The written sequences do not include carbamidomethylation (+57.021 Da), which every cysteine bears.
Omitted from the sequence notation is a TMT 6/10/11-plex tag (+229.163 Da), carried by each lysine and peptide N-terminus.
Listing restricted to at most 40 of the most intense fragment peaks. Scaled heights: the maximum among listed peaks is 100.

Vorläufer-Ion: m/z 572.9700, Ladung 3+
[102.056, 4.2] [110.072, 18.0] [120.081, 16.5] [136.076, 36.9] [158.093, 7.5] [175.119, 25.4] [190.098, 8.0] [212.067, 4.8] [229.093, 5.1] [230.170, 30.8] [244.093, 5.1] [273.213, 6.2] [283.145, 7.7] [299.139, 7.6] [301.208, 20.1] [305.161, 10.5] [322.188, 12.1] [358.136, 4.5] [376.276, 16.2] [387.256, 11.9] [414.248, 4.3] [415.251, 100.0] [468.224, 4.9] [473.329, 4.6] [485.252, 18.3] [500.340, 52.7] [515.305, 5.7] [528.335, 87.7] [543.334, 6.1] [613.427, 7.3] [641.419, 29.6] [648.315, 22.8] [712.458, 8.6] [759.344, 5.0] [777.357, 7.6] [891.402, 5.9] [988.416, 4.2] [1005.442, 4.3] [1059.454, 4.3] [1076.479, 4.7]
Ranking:
1. ANLLANNEYYFR | firm, 99%
Elemental formula: C76[13C]4H118N19[15N]O22 | Theoretical neutral mass: 1715.8834 Da | Error: +2.8 ppm | Intensity explained: 87% | Bonds covered: 11 of 11 | From protein: Titin (Ttn, A2ASS6) | Location: 19851-19862 | Measured neutral mass: 1715.888 Da | Order not shown by the fragments: none
Ion assignments: b2 = 415.251, b3 = 528.335, a3 = 500.340, immonium Y = 136.076, intact tag = 230.170, b4 = 641.419, y1 = 175.119, y4 = 648.315, b1 = 301.208, y3 = 485.252, immonium F = 120.081, y2 = 322.188, a2 = 387.256, y2-NH3 = 305.161, b5 = 712.458, y5 = 777.357, y1-NH3 = 158.093, a4 = 613.427, a1 = 273.213, y6 = 891.402, internal NE = 244.093, internal NN = 229.093, y5-H2O = 759.344, y3-NH3 = 468.224, y8 = 1076.479, internal NNE = 358.136, y8-NH3 = 1059.454, y7 = 1005.442, y7-NH3 = 988.416, immonium E = 102.056

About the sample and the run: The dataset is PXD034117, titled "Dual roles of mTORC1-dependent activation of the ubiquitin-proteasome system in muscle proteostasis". The sample material stems from Mus musculus. The digest was prepared with trypsin. Data acquired on Q Exactive HF.